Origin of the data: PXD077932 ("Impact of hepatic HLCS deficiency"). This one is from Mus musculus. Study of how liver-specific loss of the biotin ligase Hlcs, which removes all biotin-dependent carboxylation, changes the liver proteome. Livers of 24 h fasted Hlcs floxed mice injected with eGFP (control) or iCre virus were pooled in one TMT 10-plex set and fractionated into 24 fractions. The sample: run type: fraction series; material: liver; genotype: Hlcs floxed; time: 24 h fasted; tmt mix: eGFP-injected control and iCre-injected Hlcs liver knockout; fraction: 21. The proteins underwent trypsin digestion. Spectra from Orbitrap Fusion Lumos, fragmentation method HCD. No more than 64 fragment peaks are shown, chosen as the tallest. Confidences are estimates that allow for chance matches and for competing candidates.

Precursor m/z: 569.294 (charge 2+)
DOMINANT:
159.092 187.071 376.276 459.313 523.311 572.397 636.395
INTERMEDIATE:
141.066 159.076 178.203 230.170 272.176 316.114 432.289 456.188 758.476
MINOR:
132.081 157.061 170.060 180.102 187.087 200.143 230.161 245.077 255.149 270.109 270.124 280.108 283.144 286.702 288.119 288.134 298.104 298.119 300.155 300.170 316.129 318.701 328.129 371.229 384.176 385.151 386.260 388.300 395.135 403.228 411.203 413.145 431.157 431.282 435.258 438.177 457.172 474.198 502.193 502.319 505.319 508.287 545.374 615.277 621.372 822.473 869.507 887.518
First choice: ADEWLM[+15.9949]K[+229.1629]
Posterior probability: 99%
Chemical formula: C48[13C]4H81N10[15N]O15S | Share of listed intensity explained: 81% | Cleavages seen: 5 of 6 | Neutral mass: 1136.573 Da | Residues whose order the peaks leave open: A1-D2
Peak assignments:
459.313: y2-CH4SO
572.397: y3-CH4SO
523.311: y2
376.276: y1
159.092: Imm-W
636.395: y3
187.071: b2
316.114: b3
230.170: cleaved tag
758.476: y4-CH4SO
272.176: int. WL-CO
159.076: a2
245.077: int. DE
298.119: int. EW-H2O
316.129: int. EW
474.198: a4
288.134: int. EW-CO
502.193: b4
403.228: y4-NH3^2+
822.473: y4
431.157: int. DEW
413.145: int. DEW-H2O
298.104: b3-H2O
288.119: a3
300.170: int. WL
887.518: y5-CH4SO
615.277: b5